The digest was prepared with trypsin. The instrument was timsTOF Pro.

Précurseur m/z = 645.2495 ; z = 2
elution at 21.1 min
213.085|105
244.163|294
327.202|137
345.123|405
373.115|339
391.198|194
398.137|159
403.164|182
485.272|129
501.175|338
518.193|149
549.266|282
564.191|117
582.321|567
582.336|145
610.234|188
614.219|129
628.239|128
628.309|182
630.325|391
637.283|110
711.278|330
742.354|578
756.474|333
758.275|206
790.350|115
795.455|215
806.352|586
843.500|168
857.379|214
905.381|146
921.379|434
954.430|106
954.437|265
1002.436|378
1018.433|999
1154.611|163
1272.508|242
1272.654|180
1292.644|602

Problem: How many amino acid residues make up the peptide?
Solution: Peptide length = 11 residues.

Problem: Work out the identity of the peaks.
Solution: y2 +PK at 244.163 | y3 +M(ox) at 391.198 | y5 +SA at 549.266 | y7 +C(cam)P at 806.352 | y8 +D at 921.379 | y9 +P at 1018.433 | y3-CH4SO at 327.202 | y5-CH4SO at 485.272 | y6-CH4SO at 582.321 | y6-H2O at 628.309 | y7-CH4SO at 742.354 | y8-CH4SO at 857.379 | y9-CH4SO at 954.430 | int. C(cam)PS at 345.123 | int. C(cam)PD at 373.115 | int. PSAM(ox) at 403.164 | int. PDC(cam)PSA at 628.239

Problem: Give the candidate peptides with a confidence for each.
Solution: (pyro)-QC(cam)PDC(cam)PSAM(ox)PK [99%]

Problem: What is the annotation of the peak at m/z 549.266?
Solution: m/z 549.266 corresponds to y5, i.e. the last 5 residues (SAMPK), charge 1+.